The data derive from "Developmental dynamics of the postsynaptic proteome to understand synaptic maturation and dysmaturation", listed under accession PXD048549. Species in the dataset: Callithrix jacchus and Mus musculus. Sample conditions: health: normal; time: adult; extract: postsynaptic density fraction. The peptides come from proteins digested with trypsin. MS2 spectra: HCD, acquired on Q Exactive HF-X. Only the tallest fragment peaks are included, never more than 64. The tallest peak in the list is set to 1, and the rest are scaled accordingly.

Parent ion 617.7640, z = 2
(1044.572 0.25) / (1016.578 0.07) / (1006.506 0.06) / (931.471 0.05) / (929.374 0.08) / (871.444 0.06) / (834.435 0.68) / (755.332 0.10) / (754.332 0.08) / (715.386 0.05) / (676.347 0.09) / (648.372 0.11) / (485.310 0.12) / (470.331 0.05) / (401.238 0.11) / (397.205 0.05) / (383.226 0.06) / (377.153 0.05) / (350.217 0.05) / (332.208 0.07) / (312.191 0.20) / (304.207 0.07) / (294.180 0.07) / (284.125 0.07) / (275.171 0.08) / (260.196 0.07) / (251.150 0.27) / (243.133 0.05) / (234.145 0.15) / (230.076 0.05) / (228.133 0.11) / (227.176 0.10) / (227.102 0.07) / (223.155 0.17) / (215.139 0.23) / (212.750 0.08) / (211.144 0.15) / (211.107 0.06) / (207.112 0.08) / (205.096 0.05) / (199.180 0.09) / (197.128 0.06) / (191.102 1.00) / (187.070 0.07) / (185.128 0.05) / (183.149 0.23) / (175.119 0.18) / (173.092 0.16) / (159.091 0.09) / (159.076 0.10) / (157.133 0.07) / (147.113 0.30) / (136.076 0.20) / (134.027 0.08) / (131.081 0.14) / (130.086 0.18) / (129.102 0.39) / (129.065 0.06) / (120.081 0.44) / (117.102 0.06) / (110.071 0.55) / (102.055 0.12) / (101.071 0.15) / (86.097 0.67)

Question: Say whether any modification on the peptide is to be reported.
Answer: Yes. Modification(s): carboxymethylation on C5.

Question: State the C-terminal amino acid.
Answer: That is lysine (K).

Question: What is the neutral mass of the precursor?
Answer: 1233.513 Da, found by subtracting 1.00728 from the m/z and multiplying the difference by 2.

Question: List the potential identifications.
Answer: SAFSC[+58.0055]FHYSK
How sure: 99%

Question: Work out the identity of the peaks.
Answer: {"immonium H": 110.07, "immonium F": 120.08, "y1-H2O": 129.10, "y1": 147.11, "immonium Y": 136.08, "y1-NH3": 130.09, "y2": 234.15, "a2": 131.08, "b2": 159.08, "y7": 929.37, "y3": 397.21}

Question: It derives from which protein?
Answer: Mitochondrial intermembrane space import and assembly protein 40 (CHCHD4, U3EA41, Callithrix jacchus), residues 70 to 79.